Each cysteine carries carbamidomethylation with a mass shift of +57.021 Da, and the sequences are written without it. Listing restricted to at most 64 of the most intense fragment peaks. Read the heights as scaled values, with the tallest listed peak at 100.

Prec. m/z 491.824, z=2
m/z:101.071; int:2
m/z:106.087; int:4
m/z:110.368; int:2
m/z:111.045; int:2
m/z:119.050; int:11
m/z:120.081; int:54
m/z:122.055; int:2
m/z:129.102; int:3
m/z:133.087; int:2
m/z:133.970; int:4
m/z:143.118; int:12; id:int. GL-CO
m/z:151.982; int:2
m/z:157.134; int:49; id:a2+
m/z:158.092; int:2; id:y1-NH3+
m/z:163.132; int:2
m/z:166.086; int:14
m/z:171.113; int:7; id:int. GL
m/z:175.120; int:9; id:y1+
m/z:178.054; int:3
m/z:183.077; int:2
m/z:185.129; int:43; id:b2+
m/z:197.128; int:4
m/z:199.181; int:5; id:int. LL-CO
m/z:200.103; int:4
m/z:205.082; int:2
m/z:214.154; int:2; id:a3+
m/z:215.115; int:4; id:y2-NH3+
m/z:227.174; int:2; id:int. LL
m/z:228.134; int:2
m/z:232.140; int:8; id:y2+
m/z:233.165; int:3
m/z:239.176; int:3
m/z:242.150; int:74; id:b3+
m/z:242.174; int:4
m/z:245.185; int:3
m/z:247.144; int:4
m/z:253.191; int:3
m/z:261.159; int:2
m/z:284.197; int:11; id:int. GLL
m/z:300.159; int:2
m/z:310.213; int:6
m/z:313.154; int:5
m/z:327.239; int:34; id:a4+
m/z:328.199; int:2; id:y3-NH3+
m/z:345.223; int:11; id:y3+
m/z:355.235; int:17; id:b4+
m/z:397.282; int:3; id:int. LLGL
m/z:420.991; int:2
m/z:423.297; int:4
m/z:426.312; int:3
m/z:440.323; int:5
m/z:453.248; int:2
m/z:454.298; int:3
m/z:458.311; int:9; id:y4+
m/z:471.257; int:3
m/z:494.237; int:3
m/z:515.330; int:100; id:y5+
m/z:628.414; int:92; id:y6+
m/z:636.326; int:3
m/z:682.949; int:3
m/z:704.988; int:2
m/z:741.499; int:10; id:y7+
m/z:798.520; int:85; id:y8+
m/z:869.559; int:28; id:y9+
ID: LAGLLGLLGR, confident, 99%
Elemental formula: C45H83N13O11
Calculated mass: 981.6335 Da
Share of listed intensity explained: 76%
Bond coverage: 9 of 9
Source protein: Cysteine--tRNA ligase (cysS, Q2SX78)
Species: Burkholderia thailandensis
Precursor neutral mass: 981.633 Da

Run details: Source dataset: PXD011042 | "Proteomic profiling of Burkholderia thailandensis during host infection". The study covers Homo sapiens and Burkholderia thailandensis. The protein sample was treated with trypsin for digestion. Acquisition instrument: Q Exactive.